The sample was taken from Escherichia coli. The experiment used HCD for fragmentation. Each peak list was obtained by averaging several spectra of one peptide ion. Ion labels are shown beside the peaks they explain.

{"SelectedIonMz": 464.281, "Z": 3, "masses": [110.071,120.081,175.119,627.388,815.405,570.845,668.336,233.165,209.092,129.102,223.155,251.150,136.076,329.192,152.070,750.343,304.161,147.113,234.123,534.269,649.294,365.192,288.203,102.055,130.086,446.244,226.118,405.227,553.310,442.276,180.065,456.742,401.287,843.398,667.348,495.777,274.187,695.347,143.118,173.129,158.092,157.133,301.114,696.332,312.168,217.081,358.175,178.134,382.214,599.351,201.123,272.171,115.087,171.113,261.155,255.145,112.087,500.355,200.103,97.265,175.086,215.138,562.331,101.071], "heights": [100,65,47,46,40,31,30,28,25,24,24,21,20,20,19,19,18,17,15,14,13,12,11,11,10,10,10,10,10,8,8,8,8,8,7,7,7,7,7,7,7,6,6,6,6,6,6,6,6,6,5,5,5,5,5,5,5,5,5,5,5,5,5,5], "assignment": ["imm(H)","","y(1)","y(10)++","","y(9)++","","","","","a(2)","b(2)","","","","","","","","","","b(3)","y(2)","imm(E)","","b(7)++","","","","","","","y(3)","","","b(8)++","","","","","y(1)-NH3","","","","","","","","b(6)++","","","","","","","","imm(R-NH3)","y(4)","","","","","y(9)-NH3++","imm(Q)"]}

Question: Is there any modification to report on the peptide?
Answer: No.

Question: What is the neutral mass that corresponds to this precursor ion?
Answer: 1389.821 Da. Working: subtract the proton mass 1.00728 from the m/z, then multiply by 3.

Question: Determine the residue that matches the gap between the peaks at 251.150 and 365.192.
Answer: That is a gap of 114.042, so it matches asparagine (N) (residue mass 114.043).

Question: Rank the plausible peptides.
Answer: HLNRLEQVLIR
Confidence: 99%

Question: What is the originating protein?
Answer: Aminodeoxychorismate lyase (pabC, P28305), residues 141 to 151.

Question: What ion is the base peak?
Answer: That peak, m/z 110.071, is imm(H): the immonium ion of histidine.

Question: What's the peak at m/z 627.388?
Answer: For m/z 627.388, the assignment is y(10)++: the last 10 residues (LNRLEQVLIR), charge 2+.

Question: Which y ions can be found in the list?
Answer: y1, y2, y3, y4, y9 and y10.